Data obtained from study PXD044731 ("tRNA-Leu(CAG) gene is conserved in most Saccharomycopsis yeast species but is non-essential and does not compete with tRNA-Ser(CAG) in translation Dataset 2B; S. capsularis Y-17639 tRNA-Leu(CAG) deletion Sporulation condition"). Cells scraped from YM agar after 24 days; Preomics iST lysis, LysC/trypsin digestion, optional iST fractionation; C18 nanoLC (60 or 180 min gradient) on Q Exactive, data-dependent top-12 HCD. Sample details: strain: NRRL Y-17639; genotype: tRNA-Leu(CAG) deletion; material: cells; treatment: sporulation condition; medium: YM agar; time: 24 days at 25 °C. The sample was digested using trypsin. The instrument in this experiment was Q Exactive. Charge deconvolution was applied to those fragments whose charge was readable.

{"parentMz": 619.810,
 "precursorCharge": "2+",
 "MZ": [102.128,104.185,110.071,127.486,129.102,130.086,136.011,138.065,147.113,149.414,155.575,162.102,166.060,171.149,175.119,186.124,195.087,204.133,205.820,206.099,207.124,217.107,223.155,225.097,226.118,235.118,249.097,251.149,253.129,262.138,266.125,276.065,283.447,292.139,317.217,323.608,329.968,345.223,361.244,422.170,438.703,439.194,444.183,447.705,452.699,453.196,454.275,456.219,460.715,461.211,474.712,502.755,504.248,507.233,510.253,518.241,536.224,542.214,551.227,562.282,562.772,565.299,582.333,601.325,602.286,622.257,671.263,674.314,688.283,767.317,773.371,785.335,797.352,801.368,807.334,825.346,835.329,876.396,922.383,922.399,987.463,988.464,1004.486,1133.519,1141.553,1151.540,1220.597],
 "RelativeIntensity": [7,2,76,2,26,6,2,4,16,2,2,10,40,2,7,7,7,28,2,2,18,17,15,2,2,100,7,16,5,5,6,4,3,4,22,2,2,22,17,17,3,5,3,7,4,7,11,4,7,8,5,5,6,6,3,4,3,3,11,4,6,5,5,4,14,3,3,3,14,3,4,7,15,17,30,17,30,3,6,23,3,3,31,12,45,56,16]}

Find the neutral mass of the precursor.
In daltons, 1237.605, from (m/z − 1.00728) × 2.

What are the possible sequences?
{"PHGGGNHQHIGK": "99%"}

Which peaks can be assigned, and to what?
110.071 immonium H | 129.102 y1-H2O | 130.086 y1-NH3 | 147.113 y1 | 186.124 y2-H2O | 195.087 int(HG) | 204.133 y2 | 207.124 a2 | 217.107 b2-H2O | 223.155 int(HI-CO) | 235.118 b2 | 251.149 int(HI) | 266.125 int(HQ) | 292.139 b3 | 317.217 y3 | 452.699 b9-H2O++ | 454.275 y4 | 502.755 y10++ | 518.241 b10++ | 562.772 y11-NH3++ | 582.333 y5 | 785.335 b8 | 922.399 b9 | 987.463 y10-NH3 | 988.464 y10-NH3 M+1 | 1141.553 y11

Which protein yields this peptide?
Ribosomal 60S subunit protein L2B (DASC09_063810, A0AAV5QVW7, Saccharomycopsis crataegensis), residues 210 to 221.

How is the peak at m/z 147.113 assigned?
You are looking at y1 at m/z 147.113, which corresponds to the last residue (K), charge 1+.

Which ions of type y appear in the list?
y1, y2, y3, y4, y5, y10 and y11.